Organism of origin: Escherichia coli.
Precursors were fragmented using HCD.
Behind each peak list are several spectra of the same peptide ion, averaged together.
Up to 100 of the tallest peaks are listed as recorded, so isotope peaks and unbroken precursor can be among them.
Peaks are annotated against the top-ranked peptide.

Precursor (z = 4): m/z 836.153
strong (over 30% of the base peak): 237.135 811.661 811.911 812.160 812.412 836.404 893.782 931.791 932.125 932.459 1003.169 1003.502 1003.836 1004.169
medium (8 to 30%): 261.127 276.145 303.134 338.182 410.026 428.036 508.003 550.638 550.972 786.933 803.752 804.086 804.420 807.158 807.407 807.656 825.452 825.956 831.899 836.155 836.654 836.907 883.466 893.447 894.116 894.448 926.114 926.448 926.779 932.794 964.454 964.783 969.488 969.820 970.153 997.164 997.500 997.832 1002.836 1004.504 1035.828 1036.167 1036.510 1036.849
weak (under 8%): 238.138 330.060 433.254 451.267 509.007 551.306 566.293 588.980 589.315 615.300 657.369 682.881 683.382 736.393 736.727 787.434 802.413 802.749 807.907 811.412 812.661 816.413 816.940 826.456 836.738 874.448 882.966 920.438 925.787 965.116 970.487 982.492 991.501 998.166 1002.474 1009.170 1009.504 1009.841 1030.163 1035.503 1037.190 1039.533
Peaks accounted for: 237.135 is b2 | 238.138 is b2 isotope | 338.182 is b3 | 433.254 is b4-H2O | 451.267 is b4 | 550.638 is y14³⁺ | 550.972 is y14³⁺ isotope | 551.306 is y14³⁺ 2nd isotope | 566.293 is b5 | 588.980 is y15³⁺ | 589.315 is y15³⁺ isotope | 657.369 is y6 | 682.881 is y12²⁺ | 683.382 is y12²⁺ isotope | 736.393 is y19³⁺ | 736.727 is y19³⁺ isotope | 811.661 is p-H3PO4⁴⁺ | 811.911 is p-H3PO4⁴⁺ isotope | 812.160 is p-H3PO4⁴⁺ 2nd isotope | 812.412 is p-H3PO4⁴⁺ 3rd isotope | 816.940 is y14-NH3²⁺ | 825.452 is y14²⁺ | 825.956 is y14²⁺ isotope | 826.456 is y14²⁺ 2nd isotope | 831.899 is p-NH3⁴⁺ | 836.155 is p⁴⁺ | 836.404 is p⁴⁺ isotope | 836.654 is p⁴⁺ 2nd isotope | 836.907 is p⁴⁺ 3rd isotope | 874.448 is y15-NH3²⁺ | 882.966 is y15²⁺ | 883.466 is y15²⁺ isotope | 926.114 is y24³⁺ | 926.448 is y24³⁺ isotope | 926.779 is y24³⁺ 2nd isotope | 964.454 is y25³⁺ | 964.783 is y25³⁺ isotope | 965.116 is y25³⁺ 2nd isotope | 982.492 is y17-NH3²⁺ | 1035.828 is y27³⁺ | 1036.167 is y27³⁺ isotope | 1036.510 is y27³⁺ 2nd isotope | 1036.849 is y27³⁺ 3rd isotope
Top hit: HVTLN[Deamidated]GS[Phospho]EESIITDDERPFVAHRPSAVQR [65%]; alternatively HVTLN[Deamidated]GSEES[Phospho]IITDDERPFVAHRPSAVQR [20%]
The doubt is over which residue is modified.